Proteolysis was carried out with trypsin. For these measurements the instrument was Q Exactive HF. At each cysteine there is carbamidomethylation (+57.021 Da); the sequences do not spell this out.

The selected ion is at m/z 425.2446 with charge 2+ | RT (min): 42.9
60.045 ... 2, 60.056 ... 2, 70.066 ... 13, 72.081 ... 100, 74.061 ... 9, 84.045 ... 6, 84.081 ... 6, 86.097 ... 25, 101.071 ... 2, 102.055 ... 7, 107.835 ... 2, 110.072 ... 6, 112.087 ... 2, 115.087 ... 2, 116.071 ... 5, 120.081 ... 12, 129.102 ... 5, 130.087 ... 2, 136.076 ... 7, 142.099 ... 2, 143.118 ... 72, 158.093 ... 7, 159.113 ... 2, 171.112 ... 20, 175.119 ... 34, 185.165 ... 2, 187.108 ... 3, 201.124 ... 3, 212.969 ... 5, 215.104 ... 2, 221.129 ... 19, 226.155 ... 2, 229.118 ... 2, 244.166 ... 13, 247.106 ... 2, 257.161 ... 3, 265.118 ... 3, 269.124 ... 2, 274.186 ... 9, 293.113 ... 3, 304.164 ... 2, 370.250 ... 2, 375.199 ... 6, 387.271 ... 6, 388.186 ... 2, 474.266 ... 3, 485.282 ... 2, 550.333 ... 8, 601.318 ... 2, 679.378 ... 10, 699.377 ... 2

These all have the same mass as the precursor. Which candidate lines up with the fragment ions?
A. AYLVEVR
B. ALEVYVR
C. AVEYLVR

Answer: C

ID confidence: 0.99
Ion assignments:
175.119  y1+ +R
274.186  y2+ +V
387.271  y3+ +L
550.333  y4+ +Y
679.378  y5+ +E
171.112  b2+ +AV
158.093  y1-NH3+
257.161  y2-NH3+
143.118  a2+
201.124  VE-CO internal
229.118  VE internal
265.118  EY-CO internal
293.113  EY internal
72.081  V immonium
84.045  E-H2O immonium
86.097  L/I immonium
102.055  E immonium
112.087  R-NH3 immonium
136.076  Y immonium